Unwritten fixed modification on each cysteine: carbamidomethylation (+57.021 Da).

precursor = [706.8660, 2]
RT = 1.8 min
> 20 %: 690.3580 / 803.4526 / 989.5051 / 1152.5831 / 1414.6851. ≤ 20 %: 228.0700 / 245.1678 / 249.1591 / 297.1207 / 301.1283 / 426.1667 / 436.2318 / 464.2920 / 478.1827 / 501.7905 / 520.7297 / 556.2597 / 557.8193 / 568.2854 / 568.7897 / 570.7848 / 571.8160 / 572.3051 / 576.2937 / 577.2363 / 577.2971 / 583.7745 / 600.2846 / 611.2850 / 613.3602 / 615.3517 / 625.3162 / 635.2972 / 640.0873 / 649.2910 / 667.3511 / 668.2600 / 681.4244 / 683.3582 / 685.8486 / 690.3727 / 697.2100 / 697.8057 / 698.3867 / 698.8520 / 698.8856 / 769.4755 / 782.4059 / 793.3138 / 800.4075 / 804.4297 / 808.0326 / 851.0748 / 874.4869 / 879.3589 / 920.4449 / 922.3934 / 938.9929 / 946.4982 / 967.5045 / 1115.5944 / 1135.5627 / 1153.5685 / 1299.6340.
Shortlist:
1. IFYDALDVVETK, probability 99%
PTMs: none | Molecular formula: C66H101N13O21 | Calculated monoisotopic mass: 1411.7235 Da | Intensity explained: 23% | Backbone bonds with an ion: 6 of 11 | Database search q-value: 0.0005 | From protein: Small ribosomal subunit protein uS7 (rpsG, A0A3M7LEE2) | Location: 41-52 | Order not shown by the fragments: D7-K12
Interpreted peaks: 690.3727 = y(6), 803.4526 = y(7), 874.4869 = y(8), 989.5051 = y(9), 1152.5831 = y(10), 1299.6340 = y(11), 1135.5627 = y(10)-17, 568.2854 = y(10)-17^2, 426.1667 = FYD internal

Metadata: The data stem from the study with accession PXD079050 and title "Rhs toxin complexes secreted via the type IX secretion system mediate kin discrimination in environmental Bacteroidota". The sample derives from Chryseobacterium nematophagum. Overnight culture supernatants were filtered and proteins precipitated with TCA, then digested with trypsin by FASP. Peptides were run by nanoLC on a C18 Aurora column coupled to a timsTOF HT in DDA-PASEF mode. Recorded for this sample: material: culture supernatant (secreted proteins); time: overnight culture; extract: TCA precipitation. Digestion: trypsin. Instrument: timsTOF HT.